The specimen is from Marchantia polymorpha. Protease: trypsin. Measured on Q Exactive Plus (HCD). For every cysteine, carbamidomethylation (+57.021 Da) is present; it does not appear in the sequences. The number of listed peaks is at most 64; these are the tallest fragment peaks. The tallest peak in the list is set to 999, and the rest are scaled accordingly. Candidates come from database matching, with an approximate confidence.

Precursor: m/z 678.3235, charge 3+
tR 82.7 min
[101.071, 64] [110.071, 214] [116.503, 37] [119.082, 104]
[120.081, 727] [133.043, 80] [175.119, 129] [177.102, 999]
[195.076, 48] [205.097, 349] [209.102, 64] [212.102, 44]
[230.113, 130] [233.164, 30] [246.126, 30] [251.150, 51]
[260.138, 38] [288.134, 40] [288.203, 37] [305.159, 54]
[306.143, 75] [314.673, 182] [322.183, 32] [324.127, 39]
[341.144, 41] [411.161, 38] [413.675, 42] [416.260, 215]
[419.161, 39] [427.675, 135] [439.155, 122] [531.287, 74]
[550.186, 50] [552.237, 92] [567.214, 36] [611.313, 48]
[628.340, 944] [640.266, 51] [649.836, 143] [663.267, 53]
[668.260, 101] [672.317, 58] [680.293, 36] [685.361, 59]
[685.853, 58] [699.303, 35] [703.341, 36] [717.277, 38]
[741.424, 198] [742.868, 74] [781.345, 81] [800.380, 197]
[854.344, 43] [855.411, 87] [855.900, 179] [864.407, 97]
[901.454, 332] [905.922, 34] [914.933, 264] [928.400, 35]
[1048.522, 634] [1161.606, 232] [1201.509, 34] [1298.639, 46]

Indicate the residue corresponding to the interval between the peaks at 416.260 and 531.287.
That is a gap of 115.027, so it matches aspartate (D) (residue mass 115.027).

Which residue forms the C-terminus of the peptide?
R, arginine.

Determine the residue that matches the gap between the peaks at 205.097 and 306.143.
The gap amounts to 101.046; the matching residue is threonine (T) at residue mass 101.048.

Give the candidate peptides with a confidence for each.
GFTQDDAHIFCLPDQIR (99%)

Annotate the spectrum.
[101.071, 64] [Imm-Q] [110.071, 214] [Imm-H] [116.503, 37] [n/a] [119.082, 104] [n/a]
[120.081, 727] [Imm-F] [133.043, 80] [Imm-C(cam)] [175.119, 129] [y1] [177.102, 999] [a2]
[195.076, 48] [n/a] [205.097, 349] [b2] [209.102, 64] [int AH] [212.102, 44] [int TQ-H2O]
[230.113, 130] [int TQ] [233.164, 30] [n/a] [246.126, 30] [n/a] [251.150, 51] [int HI]
[260.138, 38] [n/a] [288.134, 40] [b3-H2O] [288.203, 37] [y2] [305.159, 54] [n/a]
[306.143, 75] [b3] [314.673, 182] [y5^2] [322.183, 32] [n/a] [324.127, 39] [int DAH]
[341.144, 41] [int PDQ] [411.161, 38] [n/a] [413.675, 42] [n/a] [416.260, 215] [y3]
[419.161, 39] [n/a] [427.675, 135] [b8-H2O^2] [439.155, 122] [int DDAH] [531.287, 74] [y4]
[550.186, 50] [n/a] [552.237, 92] [n/a] [567.214, 36] [n/a] [611.313, 48] [y5-NH3]
[628.340, 944] [y5] [640.266, 51] [n/a] [649.836, 143] [y10^2] [663.267, 53] [n/a]
[668.260, 101] [n/a] [672.317, 58] [prec-H2O^3] [680.293, 36] [n/a] [685.361, 59] [y11^2]
[685.853, 58] [n/a] [699.303, 35] [n/a] [703.341, 36] [n/a] [717.277, 38] [b7-H2O]
[741.424, 198] [y6] [742.868, 74] [y12^2] [781.345, 81] [n/a] [800.380, 197] [y13^2]
[854.344, 43] [b8-H2O] [855.411, 87] [y14-H2O^2] [855.900, 179] [y14-NH3^2] [864.407, 97] [y14^2]
[901.454, 332] [y7] [905.922, 34] [y15-H2O^2] [914.933, 264] [y15^2] [928.400, 35] [n/a]
[1048.522, 634] [y8] [1161.606, 232] [y9] [1201.509, 34] [n/a] [1298.639, 46] [n/a]

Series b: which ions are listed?
b2 and b3.

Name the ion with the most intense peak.
m/z 177.102 is due to a2, that is, the first 2 residues (GF), charge 1+, minus CO.

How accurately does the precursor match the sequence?
Error +0.7 ppm vs. calculated m/z 678.3230.